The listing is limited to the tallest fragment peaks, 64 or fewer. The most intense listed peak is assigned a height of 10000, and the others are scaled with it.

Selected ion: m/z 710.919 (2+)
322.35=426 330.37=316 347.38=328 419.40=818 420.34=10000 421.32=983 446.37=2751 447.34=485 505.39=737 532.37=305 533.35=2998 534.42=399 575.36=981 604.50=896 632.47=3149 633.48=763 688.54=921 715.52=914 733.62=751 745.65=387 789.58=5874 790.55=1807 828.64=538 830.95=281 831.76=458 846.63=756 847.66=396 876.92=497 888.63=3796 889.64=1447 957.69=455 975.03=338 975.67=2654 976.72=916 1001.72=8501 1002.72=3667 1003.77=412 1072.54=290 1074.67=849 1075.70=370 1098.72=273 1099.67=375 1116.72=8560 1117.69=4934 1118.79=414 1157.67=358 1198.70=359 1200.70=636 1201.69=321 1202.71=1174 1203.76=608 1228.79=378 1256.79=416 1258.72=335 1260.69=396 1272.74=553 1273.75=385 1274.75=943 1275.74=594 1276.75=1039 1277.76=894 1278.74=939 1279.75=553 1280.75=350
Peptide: [iTRAQ8plex]-DLVTLEVTAR (0.99)
Modifications: an iTRAQ 8-plex tag on the N-terminus | Elemental formula: C55[13C]7H109N16[15N]O20 | Intensity explained: 67% | Bond coverage: 7 of 9 | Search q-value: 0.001 | Observed mass: 1419.823 Da
Identified fragments:
347.38 y3+
420.34 b1+
421.32 b1+ isotope
446.37 y4+
447.34 y4+ isotope
505.39 a2+
533.35 b2+
534.42 b2+ isotope
575.36 y5+
604.50 a3+
632.47 b3+
633.48 b3+ isotope
688.54 y6+
715.52 b4-H2O+
733.62 b4+
789.58 y7+
790.55 y7+ isotope
828.64 b5-H2O+
846.63 b5+
847.66 b5+ isotope
888.63 y8+
889.64 y8+ isotope
957.69 b6-H2O+
975.67 b6+
976.72 b6+ isotope
1001.72 y9+
1002.72 y9+ isotope
1074.67 b7+
1075.70 b7+ isotope
1157.67 b8-H2O+
1228.79 b9-H2O+

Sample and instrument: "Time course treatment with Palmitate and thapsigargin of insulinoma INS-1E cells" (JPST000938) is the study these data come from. Sample organism: Rattus rattus. Experimental condition: material: INS-1E insulinoma cells; strain: INS-1E. Enzyme used for proteolysis: trypsin. The fragmentation method was CID, and the measurements were made on LTQ Orbitrap Velos. Fragment masses are of low resolution, good to about 0.5 m/z.